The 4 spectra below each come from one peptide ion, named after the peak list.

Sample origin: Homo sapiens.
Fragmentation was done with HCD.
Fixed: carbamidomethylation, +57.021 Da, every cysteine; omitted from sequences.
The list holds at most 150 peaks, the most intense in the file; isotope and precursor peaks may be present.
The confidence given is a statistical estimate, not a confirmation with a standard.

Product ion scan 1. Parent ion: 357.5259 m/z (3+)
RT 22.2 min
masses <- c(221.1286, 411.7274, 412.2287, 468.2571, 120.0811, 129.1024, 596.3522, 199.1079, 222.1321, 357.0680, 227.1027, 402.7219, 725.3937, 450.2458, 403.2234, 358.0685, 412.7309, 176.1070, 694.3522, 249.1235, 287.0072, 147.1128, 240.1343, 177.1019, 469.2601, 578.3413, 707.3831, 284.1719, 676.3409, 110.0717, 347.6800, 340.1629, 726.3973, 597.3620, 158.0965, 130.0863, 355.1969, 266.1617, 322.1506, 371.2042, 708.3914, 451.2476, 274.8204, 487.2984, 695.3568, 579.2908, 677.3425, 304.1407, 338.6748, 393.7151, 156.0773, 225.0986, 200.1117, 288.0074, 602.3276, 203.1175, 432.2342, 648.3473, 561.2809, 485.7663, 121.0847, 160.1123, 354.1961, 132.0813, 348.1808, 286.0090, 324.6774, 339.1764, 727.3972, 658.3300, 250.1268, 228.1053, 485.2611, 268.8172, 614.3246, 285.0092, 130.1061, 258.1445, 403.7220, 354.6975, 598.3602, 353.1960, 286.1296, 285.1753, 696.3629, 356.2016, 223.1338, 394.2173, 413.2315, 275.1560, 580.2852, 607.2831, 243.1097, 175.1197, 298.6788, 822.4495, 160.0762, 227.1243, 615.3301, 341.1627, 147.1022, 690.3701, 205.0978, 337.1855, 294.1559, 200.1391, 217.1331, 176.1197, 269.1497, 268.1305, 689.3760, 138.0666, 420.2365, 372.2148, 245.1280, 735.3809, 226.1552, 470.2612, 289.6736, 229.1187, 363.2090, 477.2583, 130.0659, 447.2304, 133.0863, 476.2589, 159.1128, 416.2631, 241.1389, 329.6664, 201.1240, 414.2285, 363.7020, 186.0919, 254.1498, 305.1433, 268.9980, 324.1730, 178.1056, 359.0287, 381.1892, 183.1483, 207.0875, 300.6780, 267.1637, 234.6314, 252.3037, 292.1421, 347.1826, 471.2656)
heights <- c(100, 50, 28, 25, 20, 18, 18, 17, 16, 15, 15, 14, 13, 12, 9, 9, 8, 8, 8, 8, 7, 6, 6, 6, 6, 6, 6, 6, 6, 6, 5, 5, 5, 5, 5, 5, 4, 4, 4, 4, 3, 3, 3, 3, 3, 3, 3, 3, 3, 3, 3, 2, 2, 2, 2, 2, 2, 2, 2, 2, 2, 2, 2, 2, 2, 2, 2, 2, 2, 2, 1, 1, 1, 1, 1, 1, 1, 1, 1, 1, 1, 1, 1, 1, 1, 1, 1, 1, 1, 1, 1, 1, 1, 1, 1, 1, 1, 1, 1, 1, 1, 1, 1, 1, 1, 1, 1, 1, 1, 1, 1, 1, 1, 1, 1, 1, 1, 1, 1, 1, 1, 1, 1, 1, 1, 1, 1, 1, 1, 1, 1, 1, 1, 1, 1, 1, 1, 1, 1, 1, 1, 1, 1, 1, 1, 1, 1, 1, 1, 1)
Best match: TFPEKPSHK
Reliability: very strong
Lower-ranked matches: none in contention
Modifications: none
Peak annotations: 221.1286 a2, 411.7274 y7++, 412.2287 y7++ 13C, 468.2571 y4, 120.0811 imm(F), 129.1024 y1-H2O, 596.3522 y5, 199.1079 int. PE-CO, 222.1321 a2 13C, 227.1027 int. PE, 402.7219 y7-H2O++, 725.3937 y6, 450.2458 y4-H2O, 403.2234 y7-H2O++ 13C, 412.7309 y7++ 13C2, 249.1235 b2, 147.1128 y1, 240.1343 int. EK-H2O, 177.1019 y3-H2O++, 469.2601 y4 13C, 578.3413 y5-H2O, 707.3831 y6-H2O, 284.1719 y2, 676.3409 int. PEKPSH, 110.0717 imm(H), 726.3973 y6 13C, 130.0863 y1-NH3, 355.1969 int. PEK, 266.1617 y2-H2O, 322.1506 int. PSH, 371.2042 y3, 708.3914 y6-H2O 13C, 451.2476 y4-H2O 13C, 274.8204 y7+++, 677.3425 int. PEKPSH 13C, 304.1407 int. PSH-H2O, 225.0986 int. SH, 200.1117 int. PE-CO 13C, 121.0847 imm(F) 13C, 354.1961 y6-H2O++, 727.3972 y6 13C2, 250.1268 b2 13C, 228.1053 int. PE 13C, 485.2611 y8++, 130.1061 y1-H2O 13C, 258.1445 int. EK, 403.7220 y7-H2O++ 13C2, 354.6975 y6-H2O++ 13C, 353.1960 y3-H2O, 285.1753 y2 13C, 356.2016 int. PEK 13C, 223.1338 a2 13C2, 413.2315 y7++ 13C3, 275.1560 y7+++ 13C, 298.6788 y5++, 822.4495 y7, 337.1855 int. PEK-H2O, 217.1331 int. FP-CO, 245.1280 int. FP, 226.1552 int. KP, 470.2612 y4 13C2, 289.6736 y5-H2O++, 476.2589 y8-H2O++, 241.1389 int. EK-H2O 13C, 305.1433 int. PSH-H2O 13C, 207.0875 int. SH-H2O, 267.1637 y2-H2O 13C, 234.6314 y4++

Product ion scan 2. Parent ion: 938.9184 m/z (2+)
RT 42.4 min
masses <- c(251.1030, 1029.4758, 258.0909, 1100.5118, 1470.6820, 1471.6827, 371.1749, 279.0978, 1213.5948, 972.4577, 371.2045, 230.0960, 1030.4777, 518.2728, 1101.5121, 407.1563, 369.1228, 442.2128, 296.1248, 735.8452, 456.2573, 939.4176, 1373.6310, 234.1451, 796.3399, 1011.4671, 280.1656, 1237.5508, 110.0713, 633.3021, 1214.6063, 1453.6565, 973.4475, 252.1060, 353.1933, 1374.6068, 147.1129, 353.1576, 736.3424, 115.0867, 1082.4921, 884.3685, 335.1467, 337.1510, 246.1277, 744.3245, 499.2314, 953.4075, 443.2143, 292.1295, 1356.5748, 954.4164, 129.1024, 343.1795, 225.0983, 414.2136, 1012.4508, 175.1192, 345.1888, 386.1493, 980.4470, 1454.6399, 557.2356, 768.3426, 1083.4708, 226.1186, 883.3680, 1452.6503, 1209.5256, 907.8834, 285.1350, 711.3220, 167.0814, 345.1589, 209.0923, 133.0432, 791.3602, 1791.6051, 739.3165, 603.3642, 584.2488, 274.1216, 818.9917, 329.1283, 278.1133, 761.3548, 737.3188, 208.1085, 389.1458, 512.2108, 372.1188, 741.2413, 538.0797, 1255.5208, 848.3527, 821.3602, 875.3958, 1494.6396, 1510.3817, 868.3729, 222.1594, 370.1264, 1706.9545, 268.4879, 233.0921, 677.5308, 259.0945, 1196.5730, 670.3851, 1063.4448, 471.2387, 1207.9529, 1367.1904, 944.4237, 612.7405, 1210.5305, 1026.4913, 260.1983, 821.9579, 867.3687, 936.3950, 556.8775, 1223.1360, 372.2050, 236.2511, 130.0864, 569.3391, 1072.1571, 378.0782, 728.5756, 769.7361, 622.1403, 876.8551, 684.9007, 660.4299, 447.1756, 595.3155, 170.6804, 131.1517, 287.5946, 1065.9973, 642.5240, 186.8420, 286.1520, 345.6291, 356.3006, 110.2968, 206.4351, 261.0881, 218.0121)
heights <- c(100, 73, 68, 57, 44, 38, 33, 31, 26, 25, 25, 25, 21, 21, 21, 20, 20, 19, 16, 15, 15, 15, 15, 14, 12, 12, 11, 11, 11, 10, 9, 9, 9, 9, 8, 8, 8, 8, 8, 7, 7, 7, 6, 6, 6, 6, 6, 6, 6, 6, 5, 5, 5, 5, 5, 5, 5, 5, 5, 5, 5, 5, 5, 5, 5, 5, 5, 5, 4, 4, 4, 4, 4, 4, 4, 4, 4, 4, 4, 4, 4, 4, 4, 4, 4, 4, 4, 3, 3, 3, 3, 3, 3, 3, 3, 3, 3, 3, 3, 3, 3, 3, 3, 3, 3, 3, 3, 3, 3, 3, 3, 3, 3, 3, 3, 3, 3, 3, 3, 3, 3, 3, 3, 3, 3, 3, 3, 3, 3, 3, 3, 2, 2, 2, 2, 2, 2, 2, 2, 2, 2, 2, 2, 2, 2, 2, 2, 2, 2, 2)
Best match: DYQPCLAGPNQDFHSK
Reliability: very strong
Lower-ranked matches: none in contention
Modifications: only the fixed ones | From protein: Tensin-1 (TNS1, Q9HBL0) | Residues: 922-937
Peak annotations: 251.1030 a2, 1029.4758 y9, 258.0909 int. PC, 1100.5118 y10, 1470.6820 y13, 1471.6827 y13 13C, 371.1749 int. PCL, 279.0978 b2, 1213.5948 y11, 972.4577 y8, 371.2045 y3, 230.0960 int. PC-CO, 1030.4777 y9 13C, 518.2728 y4, 1101.5121 y10 13C, 407.1563 b3, 442.2128 int. PCLA, 735.8452 y13++, 1373.6310 y12, 234.1451 y2, 1011.4671 y9-H2O, 110.0713 imm(H), 633.3021 y5, 1214.6063 y11 13C, 1453.6565 y13-NH3, 252.1060 a2 13C, 353.1933 y3-H2O, 147.1129 y1, 736.3424 y13++ 13C, 246.1277 int. CL-CO, 744.3245 y6-NH3, 499.2314 int. QPCL, 443.2143 int. PCLA 13C, 292.1295 int. YQ, 129.1024 y1-H2O, 225.0983 int. HS, 1012.4508 y9-NH3, 386.1493 int. QPC, 226.1186 int. QP, 285.1350 int. FH, 345.1589 int. CLA, 133.0432 imm(C(cam)), 791.3602 y14-NH3++, 739.3165 int. PNQDFH, 274.1216 int. CL, 761.3548 y6, 389.1458 b3-H2O, 875.3958 y7, 259.0945 int. PC 13C, 1196.5730 y11-NH3, 372.2050 y3 13C, 130.0864 y1-NH3, 261.0881 b2-H2O

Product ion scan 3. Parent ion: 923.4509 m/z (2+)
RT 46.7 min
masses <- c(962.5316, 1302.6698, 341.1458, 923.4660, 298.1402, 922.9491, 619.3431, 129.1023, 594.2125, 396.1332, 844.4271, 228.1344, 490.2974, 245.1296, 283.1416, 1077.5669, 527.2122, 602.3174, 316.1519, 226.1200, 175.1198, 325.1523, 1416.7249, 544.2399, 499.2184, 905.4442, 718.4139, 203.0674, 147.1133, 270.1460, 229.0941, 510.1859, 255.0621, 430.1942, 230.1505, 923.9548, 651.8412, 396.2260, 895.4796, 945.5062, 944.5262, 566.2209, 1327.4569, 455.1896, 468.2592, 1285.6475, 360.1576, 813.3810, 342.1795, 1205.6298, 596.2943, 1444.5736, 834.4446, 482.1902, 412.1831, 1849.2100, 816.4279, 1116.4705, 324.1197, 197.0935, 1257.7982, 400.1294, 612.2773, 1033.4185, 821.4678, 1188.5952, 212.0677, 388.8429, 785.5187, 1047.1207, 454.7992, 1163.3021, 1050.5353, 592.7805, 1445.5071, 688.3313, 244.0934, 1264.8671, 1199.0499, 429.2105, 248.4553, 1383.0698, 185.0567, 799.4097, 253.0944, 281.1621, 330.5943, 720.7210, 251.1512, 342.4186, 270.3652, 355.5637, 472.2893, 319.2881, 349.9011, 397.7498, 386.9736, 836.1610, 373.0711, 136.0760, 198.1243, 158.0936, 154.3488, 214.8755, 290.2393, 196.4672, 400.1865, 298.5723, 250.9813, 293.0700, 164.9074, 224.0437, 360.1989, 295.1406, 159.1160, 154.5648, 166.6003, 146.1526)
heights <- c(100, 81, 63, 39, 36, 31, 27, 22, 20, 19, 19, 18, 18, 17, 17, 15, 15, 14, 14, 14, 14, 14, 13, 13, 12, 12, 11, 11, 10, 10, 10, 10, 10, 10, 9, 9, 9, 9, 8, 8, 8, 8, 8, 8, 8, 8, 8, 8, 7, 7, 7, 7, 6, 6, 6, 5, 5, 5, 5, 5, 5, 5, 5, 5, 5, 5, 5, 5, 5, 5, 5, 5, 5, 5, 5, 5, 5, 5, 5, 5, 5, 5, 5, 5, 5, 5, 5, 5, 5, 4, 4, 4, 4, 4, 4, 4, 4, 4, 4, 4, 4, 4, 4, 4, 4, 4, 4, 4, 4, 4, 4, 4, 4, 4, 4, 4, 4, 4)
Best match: DSLNNPQDPFVENTKK
Reliability: very strong
Lower-ranked matches: none in contention
Modifications: none
Peak annotations: 962.5316 y8, 1302.6698 y11, 341.1458 int. PQD, 298.1402 b3-H2O, 619.3431 y5, 129.1023 y1-H2O, 228.1344 int. LN, 490.2974 y4, 245.1296 int. PF, 1077.5669 y9, 527.2122 b5-NH3, 602.3174 y5-NH3, 316.1519 b3, 226.1200 int. PQ, 1416.7249 y12, 544.2399 b5, 718.4139 y6, 203.0674 b2, 147.1133 y1, 229.0941 int. NN, 430.1942 b4, 230.1505 int. TK, 651.8412 y11++, 945.5062 y8-NH3, 944.5262 y8-H2O, 455.1896 int. NPQD, 1285.6475 y11-NH3, 360.1576 int. DPF, 342.1795 int. LNN, 1205.6298 y10, 412.1831 b4-H2O, 1188.5952 y10-NH3, 688.3313 int. PFVENT, 244.0934 int. QD, 429.2105 int. SLNN, 185.0567 b2-H2O, 472.2893 y4-H2O, 198.1243 int. PQ-CO

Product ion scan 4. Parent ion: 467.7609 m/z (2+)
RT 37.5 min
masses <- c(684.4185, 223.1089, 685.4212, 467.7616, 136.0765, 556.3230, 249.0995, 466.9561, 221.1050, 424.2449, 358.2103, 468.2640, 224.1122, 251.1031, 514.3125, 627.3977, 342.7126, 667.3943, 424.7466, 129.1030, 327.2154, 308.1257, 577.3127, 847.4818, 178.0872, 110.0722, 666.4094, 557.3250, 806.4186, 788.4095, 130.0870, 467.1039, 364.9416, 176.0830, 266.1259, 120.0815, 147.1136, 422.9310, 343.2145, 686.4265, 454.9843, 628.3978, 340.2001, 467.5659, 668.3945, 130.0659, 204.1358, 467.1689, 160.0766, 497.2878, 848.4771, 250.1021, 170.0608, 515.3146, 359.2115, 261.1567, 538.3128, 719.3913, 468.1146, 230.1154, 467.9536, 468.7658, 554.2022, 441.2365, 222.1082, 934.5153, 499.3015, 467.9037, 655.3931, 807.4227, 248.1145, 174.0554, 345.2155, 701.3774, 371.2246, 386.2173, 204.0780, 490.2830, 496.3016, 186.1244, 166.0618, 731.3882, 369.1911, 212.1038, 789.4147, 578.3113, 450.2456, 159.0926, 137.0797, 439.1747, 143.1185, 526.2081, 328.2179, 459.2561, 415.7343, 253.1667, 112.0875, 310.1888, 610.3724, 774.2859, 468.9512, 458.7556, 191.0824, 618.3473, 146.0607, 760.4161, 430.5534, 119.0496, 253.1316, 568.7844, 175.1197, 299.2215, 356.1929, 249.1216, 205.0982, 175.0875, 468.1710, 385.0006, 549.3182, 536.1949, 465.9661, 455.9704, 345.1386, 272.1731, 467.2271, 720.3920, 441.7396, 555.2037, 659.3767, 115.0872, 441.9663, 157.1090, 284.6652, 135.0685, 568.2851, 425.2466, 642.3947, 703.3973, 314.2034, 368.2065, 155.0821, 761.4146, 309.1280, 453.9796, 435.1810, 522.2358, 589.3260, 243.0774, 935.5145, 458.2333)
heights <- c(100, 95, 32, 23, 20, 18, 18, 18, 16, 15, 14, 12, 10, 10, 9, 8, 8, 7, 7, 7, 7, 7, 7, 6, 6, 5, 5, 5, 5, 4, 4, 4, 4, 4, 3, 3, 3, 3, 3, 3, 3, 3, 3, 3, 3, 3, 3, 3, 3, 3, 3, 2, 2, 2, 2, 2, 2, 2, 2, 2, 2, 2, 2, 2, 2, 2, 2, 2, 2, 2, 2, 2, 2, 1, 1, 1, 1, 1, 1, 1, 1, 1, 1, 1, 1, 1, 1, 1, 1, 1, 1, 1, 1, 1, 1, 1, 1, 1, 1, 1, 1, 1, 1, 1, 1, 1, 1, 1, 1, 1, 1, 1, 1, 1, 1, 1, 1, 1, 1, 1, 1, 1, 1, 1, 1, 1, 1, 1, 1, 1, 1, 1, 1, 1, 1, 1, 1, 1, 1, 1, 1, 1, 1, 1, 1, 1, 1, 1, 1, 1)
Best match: SYGLRPGGK
Reliability: very strong
Lower-ranked matches: none in contention
Modifications: none | From protein: Progonadoliberin-1 (GNRH1, P01148) | Residues: 27-35
Peak annotations: 684.4185 y7, 223.1089 a2, 685.4212 y7 13C, 467.7616 p++, 136.0765 imm(Y), 424.2449 y8++, 358.2103 y4, 224.1122 a2 13C, 251.1031 b2, 514.3125 y5, 627.3977 y6, 342.7126 y7++, 667.3943 y7-NH3, 424.7466 y8++ 13C, 129.1030 y1-H2O, 327.2154 int. GLR, 308.1257 b3, 577.3127 b5, 847.4818 y8, 788.4095 b8, 130.0870 y1-NH3, 147.1136 y1, 343.2145 y7++ 13C, 686.4265 y7 13C2, 628.3978 y6 13C, 340.2001 y4-H2O, 668.3945 y7-NH3 13C, 204.1358 y2, 497.2878 y5-NH3, 515.3146 y5 13C, 359.2115 y4 13C, 261.1567 y3, 934.5153 p, 490.2830 int. YGLR, 186.1244 y2-H2O, 731.3882 b7, 212.1038 int. PGG, 789.4147 b8 13C, 578.3113 b5 13C, 137.0797 imm(Y) 13C, 328.2179 int. GLR 13C, 459.2561 p-H2O++ 13C, 415.7343 y8-NH3++, 112.0875 imm(R-NH3), 610.3724 y6-NH3, 458.7556 p-H2O++, 760.4161 a8, 549.3182 a5, 425.2466 y8++ 13C2, 703.3973 a7, 314.2034 y6++, 368.2065 int. RPGG, 155.0821 int. PG, 761.4146 a8 13C, 309.1280 b3 13C, 935.5145 p 13C